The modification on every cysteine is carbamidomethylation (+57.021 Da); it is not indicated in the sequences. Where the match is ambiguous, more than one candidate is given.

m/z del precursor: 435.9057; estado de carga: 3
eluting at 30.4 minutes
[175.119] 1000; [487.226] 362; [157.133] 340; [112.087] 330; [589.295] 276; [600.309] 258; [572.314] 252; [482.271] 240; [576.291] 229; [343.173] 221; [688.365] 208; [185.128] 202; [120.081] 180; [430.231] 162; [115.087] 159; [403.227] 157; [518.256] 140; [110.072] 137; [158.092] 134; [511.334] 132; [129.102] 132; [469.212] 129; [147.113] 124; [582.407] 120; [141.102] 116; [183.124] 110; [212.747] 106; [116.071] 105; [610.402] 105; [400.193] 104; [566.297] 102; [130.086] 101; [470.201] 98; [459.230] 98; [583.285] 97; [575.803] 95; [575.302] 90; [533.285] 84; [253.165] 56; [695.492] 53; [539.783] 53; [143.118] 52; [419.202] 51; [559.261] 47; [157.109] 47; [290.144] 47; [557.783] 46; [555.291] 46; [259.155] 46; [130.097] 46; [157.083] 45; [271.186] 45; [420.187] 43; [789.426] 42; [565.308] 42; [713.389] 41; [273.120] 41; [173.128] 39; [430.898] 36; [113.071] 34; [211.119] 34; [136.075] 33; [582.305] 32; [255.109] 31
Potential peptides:
#1 RADGSLIRFDR - 99%
Cleavages seen: 9 of 10
Protein match: Large ribosomal subunit protein uL14 (rplN, A0A1I7NCR9)
Order taken from the database: R8-F9
Peaks accounted for:
y1	175.119
y2	290.144
y8(2+)	482.271
y9(2+)	539.783
y10(2+)	575.302
b3	343.173
b4	400.193
b5	487.226
b6	600.309
b7	713.389
b10(2+)	566.297
y1-18	157.109
y1-17	158.092
y2-17	273.120
y3-18	419.202
y3-17	420.187
y4-17	576.291
b2-17	211.119
b5-18	469.212
b5-17	470.201
b6-18	582.305
b6-17	583.285
b10-17(2+)	557.783
a5	459.230
a6	572.314
parent-17(3+)	430.231
immonium R-17	112.087
immonium F	120.081
y10(2+) isotope	575.803

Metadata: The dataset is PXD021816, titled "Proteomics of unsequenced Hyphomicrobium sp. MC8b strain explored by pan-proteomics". The sample under study is from Hyphomicrobium sp. MC8b. The sample: strain: MC8b; material: cells; medium: mineral minimal medium; time: exponential phase; genome: PRJEB40967. Digestion protease: trypsin. The instrument used was Q Exactive HF.